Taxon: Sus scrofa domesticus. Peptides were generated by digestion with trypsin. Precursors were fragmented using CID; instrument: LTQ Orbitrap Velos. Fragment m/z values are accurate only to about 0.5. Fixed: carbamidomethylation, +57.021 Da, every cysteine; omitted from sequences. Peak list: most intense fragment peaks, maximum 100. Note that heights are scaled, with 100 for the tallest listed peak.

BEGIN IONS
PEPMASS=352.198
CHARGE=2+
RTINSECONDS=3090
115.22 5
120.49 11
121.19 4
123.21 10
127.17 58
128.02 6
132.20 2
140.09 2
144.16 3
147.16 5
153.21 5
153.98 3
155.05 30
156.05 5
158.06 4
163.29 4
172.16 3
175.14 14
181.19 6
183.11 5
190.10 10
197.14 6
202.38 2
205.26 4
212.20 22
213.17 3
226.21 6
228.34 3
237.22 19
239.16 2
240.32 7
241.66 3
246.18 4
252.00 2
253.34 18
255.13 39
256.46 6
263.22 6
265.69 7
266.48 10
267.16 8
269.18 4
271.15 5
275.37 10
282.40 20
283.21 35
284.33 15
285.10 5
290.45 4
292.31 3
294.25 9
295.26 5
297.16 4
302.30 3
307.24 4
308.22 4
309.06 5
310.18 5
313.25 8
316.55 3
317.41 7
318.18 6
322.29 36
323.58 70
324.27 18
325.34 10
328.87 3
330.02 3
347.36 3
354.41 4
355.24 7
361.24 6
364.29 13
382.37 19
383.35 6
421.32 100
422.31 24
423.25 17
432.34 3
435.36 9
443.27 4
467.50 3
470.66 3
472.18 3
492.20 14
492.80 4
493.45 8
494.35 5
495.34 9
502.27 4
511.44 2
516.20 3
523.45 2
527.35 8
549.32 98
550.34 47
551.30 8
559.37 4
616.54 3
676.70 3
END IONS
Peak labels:
y1	175.14
y2	322.29
y3	421.32
y5	549.32
y5(2+)	275.37
y6(2+)	323.58
b2	155.05
b3	212.20
b4	283.21
b5	382.37
b5-H2O	364.29
a2	127.17
b5 iso1	383.35
y3 iso1	422.31
y5 iso1	550.34
Assignment: GPGAVFR [confident, 99%]
Modifications: none | Formula: C32H50N10O8 | Monoisotopic mass: 702.3813 Da | Explained intensity: 52% | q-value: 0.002 | Cleavage: one end was not made by the enzyme | Residues the ladder does not order: none